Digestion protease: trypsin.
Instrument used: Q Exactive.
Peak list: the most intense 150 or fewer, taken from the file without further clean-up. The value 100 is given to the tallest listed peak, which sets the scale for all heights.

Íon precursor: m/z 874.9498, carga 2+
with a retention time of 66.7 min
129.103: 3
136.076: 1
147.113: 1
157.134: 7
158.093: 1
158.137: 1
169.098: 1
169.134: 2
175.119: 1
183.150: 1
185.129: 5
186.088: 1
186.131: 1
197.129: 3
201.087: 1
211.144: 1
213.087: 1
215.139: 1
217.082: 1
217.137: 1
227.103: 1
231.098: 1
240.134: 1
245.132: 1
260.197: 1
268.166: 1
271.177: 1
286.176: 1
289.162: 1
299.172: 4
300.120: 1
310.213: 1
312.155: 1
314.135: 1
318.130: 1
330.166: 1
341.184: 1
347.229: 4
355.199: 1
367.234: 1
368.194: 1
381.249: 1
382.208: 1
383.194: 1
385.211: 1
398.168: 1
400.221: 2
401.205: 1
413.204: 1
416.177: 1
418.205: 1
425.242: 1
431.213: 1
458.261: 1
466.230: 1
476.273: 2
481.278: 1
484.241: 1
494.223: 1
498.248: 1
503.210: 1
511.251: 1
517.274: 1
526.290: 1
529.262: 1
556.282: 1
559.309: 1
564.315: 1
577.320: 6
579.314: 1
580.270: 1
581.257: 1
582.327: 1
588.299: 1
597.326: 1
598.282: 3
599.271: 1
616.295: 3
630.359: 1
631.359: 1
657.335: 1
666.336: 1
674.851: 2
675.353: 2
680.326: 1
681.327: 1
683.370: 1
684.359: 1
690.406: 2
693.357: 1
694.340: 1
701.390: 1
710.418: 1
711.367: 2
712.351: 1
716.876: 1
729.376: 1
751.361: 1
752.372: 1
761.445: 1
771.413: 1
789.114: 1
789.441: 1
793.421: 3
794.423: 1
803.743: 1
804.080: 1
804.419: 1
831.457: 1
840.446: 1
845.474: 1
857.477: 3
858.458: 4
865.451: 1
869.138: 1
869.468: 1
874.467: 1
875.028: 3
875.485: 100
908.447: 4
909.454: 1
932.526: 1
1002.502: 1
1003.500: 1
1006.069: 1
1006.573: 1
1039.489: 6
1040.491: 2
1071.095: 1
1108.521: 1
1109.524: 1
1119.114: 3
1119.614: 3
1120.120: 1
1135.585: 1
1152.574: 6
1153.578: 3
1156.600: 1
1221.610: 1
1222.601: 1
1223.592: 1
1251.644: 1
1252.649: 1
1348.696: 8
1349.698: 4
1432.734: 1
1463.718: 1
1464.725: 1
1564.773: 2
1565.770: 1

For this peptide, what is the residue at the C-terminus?
Arginine (R).

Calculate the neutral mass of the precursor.
The value is 1747.885 Da, the product of (m/z − 1.00728) and 2.

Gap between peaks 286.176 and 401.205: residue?
Spacing 115.029 -> aspartate (D), residue mass 115.027.

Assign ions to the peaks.
1348.70: y11+
157.13: a2+
1039.49: y8+
1152.57: y9+
185.13: b2+
1349.70: y11+ isotope
908.45: y7+
1153.58: y9+ isotope
197.13: int(PV)
793.42: y6+
674.85: y11++
169.13: int(PV-CO)
1040.49: y8+ isotope
675.35: y11++ isotope
1564.77: y13+
418.21: y3+
1251.64: y10+
413.20: int(TDPV)
517.27: y4+
310.21: int(PVL)
289.16: y2+
1565.77: y13+ isotope
1463.72: y12+
597.33: b6+
401.21: b4+
312.16: int(DPV)
909.45: y7+ isotope
383.19: b4-H2O+
630.36: y5+
1464.73: y12+ isotope
286.18: b3+
175.12: y1+
1252.65: y10+ isotope
794.42: y6+ isotope
217.14: int(LM-CO)
215.14: int(IT)
268.17: b3-H2O+
556.28: int(PVLMD)
245.13: int(LM)
217.08: int(TD)
314.14: int(TDP)
579.31: b6-H2O+
425.24: int(DPVL)
666.34: y11-NH3++
213.09: int(DP)
158.09: y1-NH3+
136.08: imm(Y)
330.17: int(ITD)
158.14: a2+ isotope
186.13: b2+ isotope
631.36: y5+ isotope

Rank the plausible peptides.
AITDPVLMDYLVENR
Match confidence: 99%